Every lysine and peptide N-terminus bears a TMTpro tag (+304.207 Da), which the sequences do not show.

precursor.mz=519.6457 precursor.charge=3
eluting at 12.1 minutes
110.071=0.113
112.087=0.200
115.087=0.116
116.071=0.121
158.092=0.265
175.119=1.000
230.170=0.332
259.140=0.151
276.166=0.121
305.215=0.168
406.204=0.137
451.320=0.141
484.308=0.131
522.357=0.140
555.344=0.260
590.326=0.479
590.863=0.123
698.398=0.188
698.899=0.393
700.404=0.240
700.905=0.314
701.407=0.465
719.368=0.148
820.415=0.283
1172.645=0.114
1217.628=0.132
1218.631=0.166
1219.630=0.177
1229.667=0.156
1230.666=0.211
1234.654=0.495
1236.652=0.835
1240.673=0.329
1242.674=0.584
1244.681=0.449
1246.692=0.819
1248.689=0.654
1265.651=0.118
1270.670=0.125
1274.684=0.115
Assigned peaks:
imm R-17 112.087
y(1)-17 158.092
y(1) 175.119
y(2)-17 259.140
y(2) 276.166
cleaved tag 305.215
b(3)^2+ 484.308
b(5)^2+ 555.344
y(6) 590.326
b(6)^2+ 590.863
y(7) 719.368
y(8) 820.415
Best hit: KTEAAATTR
Assignment confidence: 0.99
PTMs: only the fixed ones; Elemental formula: C54[13C]14H119N15[15N]4O21; Calculated mass: 1555.9179 Da; Error: -1.7 ppm; Intensity explained: 29%; Species: Homo sapiens; Order not shown by the fragments: none

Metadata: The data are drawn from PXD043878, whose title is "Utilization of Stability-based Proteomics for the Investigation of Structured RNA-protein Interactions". The biological material was derived from Homo sapiens. Protein cleavage by trypsin. Setup: Orbitrap Exploris 480, HCD.